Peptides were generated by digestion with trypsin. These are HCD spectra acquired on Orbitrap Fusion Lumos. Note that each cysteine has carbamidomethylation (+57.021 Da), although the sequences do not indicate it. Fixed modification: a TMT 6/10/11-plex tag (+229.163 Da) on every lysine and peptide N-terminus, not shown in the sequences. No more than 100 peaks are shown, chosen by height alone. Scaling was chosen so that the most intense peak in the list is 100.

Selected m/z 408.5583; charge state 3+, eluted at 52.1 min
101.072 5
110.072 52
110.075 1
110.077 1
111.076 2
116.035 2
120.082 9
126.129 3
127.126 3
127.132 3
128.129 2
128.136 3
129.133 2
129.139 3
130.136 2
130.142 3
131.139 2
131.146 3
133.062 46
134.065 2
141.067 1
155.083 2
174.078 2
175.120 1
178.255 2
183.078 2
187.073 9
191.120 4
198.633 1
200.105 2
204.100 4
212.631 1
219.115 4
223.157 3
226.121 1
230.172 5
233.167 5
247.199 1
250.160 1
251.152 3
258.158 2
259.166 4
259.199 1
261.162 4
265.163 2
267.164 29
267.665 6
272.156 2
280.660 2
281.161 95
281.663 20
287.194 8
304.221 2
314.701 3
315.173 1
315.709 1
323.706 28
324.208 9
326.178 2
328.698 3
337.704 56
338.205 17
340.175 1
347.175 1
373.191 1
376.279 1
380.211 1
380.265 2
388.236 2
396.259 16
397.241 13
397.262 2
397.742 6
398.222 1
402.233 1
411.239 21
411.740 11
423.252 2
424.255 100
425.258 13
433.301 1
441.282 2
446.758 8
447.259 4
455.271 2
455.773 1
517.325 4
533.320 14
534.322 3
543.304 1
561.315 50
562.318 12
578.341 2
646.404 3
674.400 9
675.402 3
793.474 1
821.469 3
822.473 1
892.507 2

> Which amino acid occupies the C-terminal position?
Asparagine, symbol N.

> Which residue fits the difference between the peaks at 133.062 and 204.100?
The peaks are 71.038 apart, matching alanine (A) with residue mass 71.037.

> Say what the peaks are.
- 133.062: y1
- 204.100: y2
- 287.194: b1
- 424.255: b2
- 212.631: b2²⁺
- 561.315: b3
- 281.161: b3²⁺
- 674.400: b4
- 337.704: b4²⁺
- 821.469: b5
- 411.239: b5²⁺
- 892.507: b6
- 446.758: b6²⁺
- 116.035: y1-NH3
- 187.073: y2-NH3
- 543.304: b3-H2O
- 272.156: b3-H2O²⁺
- 328.698: b4-H2O²⁺
- 402.233: b5-H2O²⁺
- 259.199: a1
- 396.259: a2
- 533.320: a3
- 646.404: a4
- 793.474: a5
- 191.120: FA-CO internal
- 200.105: AQ internal
- 219.115: FA internal
- 223.157: HL-CO internal
- 233.167: LF-CO internal
- 251.152: HL internal
- 261.162: LF internal
- 347.175: FAQ internal
- 398.222: HLF internal
- 101.072: immonium Q
- 110.072: immonium H
- 120.082: immonium F
- 230.172: tag ion
- 126.129: reporter ion
- 127.126: reporter ion
- 127.132: reporter ion
- 128.129: reporter ion
- 128.136: reporter ion
- 129.133: reporter ion
- 129.139: reporter ion
- 130.136: reporter ion
- 130.142: reporter ion
- 131.139: reporter ion
- 131.146: reporter ion
- 111.076: immonium H 13C
- 134.065: y1 13C
- 281.663: b3²⁺ 13C
- 338.205: b4²⁺ 13C
- 397.262: a2 13C
- 411.740: b5²⁺ 13C
- 425.258: b2 13C
- 447.259: b6²⁺ 13C
- 534.322: a3 13C
- 562.318: b3 13C
- 675.402: b4 13C
- 822.473: b5 13C

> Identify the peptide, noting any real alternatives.
GHHLFAQAN 0.99